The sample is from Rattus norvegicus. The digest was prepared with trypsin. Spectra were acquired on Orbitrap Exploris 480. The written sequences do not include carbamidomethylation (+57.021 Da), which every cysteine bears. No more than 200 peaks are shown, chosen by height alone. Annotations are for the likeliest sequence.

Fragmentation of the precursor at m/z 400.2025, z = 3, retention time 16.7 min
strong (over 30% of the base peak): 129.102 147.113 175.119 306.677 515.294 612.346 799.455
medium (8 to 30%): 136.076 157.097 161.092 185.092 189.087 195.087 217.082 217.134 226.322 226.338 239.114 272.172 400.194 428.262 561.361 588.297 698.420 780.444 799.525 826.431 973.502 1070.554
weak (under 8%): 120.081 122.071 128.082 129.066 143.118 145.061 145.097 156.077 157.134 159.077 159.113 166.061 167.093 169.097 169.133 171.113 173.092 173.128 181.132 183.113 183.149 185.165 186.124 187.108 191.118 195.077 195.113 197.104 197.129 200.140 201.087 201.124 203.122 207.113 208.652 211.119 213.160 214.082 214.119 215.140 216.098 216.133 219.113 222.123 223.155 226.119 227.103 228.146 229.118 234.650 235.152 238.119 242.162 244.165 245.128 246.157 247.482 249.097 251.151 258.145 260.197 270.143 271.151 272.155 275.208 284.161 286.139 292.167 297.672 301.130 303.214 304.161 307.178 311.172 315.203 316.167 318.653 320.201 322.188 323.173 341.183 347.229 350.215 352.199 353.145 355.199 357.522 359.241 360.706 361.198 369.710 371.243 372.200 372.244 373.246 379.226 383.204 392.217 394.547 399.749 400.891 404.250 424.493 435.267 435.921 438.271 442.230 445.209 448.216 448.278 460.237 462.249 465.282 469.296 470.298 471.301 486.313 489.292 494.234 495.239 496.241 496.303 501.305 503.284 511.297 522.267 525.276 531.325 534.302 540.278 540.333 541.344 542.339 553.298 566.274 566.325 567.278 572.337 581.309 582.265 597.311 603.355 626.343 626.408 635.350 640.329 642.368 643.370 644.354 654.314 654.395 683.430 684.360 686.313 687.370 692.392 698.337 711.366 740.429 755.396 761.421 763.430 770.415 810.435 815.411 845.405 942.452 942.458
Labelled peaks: [(147.113, "y1 +K"), (275.208, "y2 +K"), (438.271, "y3 +Y"), (553.298, "y4 +D"), (640.329, "y5 +S"), (711.366, "y6 +A"), (810.435, "y7 +V"), (173.092, "b2 +AT"), (129.102, "y1-18"), (145.097, "a2"), (136.076, "Y immonium")]
ID: ATSEVASDYKK
Confidence: 90%
Modified residues: none
Molecular formula: C51H83N13O20
Matched intensity: 17%
Backbone bonds with an ion: 8 of 10
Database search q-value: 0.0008
Neutral mass: 1197.586 Da
Order not fixed by the main ion series: A1-T2, S3-E4